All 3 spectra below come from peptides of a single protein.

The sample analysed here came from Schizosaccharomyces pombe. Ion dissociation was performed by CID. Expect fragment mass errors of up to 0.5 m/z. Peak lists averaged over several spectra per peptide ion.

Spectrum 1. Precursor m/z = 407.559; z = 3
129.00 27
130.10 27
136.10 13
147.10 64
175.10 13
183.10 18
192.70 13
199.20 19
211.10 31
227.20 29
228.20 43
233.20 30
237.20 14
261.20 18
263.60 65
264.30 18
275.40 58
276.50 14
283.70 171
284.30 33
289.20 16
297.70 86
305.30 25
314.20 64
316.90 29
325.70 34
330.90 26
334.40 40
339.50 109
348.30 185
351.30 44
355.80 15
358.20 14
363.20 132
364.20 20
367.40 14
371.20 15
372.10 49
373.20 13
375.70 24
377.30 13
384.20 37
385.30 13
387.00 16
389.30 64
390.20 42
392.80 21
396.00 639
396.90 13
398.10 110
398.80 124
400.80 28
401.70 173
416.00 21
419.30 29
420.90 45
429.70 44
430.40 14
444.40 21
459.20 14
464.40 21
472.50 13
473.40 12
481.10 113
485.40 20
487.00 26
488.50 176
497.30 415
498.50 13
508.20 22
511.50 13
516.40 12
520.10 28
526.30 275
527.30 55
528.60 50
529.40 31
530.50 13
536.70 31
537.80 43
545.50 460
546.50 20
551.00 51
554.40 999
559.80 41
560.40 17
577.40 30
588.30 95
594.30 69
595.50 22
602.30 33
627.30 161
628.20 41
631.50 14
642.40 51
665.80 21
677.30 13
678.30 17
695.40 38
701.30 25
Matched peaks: 554.40 [y9(2+)], 545.50 [y9-H2O(2+)], 497.30 [y8(2+)], 526.30 [y4], 348.30 [b6(2+)], 488.50 [y8-H2O(2+)], 401.70 [p-H2O(3+)], 627.30 [y5], 363.20 [y3], 297.70 [b5(2+)], 594.30 [b5], 147.10 [y1], 527.30 [y4 iso1], 537.80 [b9(2+)], 228.20 [b2], 628.20 [y5 iso1], 695.40 [b6], 384.20 [b3], 211.10 [b2-NH3], 508.20 [y4-H2O], 364.20 [y3 iso1], 385.30 [b3 iso1]
Likeliest peptide: LNRPLTYSEK
Certainty: 0.99

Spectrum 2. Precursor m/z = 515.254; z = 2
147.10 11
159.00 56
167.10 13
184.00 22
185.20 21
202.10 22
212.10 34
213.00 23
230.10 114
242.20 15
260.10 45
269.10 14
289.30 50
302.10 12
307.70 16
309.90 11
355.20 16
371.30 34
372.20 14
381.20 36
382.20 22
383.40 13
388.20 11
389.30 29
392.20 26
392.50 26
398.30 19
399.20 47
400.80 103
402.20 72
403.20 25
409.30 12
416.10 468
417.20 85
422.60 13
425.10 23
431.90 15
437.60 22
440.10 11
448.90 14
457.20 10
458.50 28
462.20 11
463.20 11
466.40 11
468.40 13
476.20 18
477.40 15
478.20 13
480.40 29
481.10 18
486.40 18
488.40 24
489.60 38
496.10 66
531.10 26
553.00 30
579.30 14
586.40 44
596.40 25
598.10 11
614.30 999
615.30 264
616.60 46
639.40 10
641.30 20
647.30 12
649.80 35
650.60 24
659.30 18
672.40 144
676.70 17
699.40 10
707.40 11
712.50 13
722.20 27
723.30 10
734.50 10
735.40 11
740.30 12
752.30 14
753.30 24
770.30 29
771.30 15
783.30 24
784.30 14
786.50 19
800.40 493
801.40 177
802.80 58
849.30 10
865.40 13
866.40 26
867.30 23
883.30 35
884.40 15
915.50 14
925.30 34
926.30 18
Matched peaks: 614.30 [y5], 800.40 [y6], 416.10 [b3], 615.30 [y5 iso1], 801.40 [y6 iso1], 230.10 [b2], 400.80 [y6(2+)], 417.20 [b3 iso1], 496.10 [b4-NH3], 159.00 [immonium W], 399.20 [b3-NH3], 260.10 [y2], 883.30 [b7], 212.10 [b2-H2O], 389.30 [y3], 770.30 [b6], 866.40 [b7-NH3], 753.30 [b6-NH3], 783.30 [y6-NH3], 202.10 [a2], 771.30 [b6 iso1], 884.40 [b7 iso1], 784.30 [y6-NH3 iso1]
Likeliest peptide: NDWPQELK
Certainty: 0.99

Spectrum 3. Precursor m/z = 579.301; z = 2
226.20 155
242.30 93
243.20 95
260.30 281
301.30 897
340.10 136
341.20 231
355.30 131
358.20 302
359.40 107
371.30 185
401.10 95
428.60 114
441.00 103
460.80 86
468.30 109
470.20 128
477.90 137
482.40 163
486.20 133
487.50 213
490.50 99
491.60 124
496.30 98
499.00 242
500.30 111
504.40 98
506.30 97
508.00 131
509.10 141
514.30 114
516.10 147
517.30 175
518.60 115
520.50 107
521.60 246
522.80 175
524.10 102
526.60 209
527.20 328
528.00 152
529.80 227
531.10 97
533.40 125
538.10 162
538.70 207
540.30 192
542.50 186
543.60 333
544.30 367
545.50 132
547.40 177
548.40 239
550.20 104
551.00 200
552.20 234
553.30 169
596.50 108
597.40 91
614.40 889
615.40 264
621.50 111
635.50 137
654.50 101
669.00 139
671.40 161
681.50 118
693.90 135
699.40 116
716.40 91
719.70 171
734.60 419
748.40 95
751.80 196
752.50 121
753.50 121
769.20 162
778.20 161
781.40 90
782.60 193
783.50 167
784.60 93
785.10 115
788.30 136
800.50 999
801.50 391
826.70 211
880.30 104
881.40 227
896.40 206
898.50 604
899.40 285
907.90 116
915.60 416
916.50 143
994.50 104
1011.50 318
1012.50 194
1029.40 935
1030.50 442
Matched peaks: 800.50 [y6], 1029.40 [y8], 614.40 [y5], 898.50 [b7], 1030.50 [y8 iso1], 915.60 [y7], 801.50 [y6 iso1], 544.30 [b4], 1011.50 [b8], 358.20 [b3], 899.40 [b7 iso1], 260.30 [y2], 615.40 [y5 iso1], 341.20 [b3-NH3], 881.40 [b7-NH3], 371.30 [y3-H2O], 517.30 [y4], 226.20 [b2-NH3], 916.50 [y7 iso1], 500.30 [y4-NH3], 359.40 [b3 iso1], 994.50 [b8-NH3], 243.20 [b2]
Likeliest peptide: KNDWPQELK
Certainty: 0.99

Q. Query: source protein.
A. Aconitate hydratase, mitochondrial (SPAC24C9.06c, O13966).

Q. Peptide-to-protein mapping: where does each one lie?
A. LNRPLTYSEK (66-75), KNDWPQELK (377-385), NDWPQELK (378-385).

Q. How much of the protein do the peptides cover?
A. Of the 789 residues in the protein, the peptides cover 19, or 2%.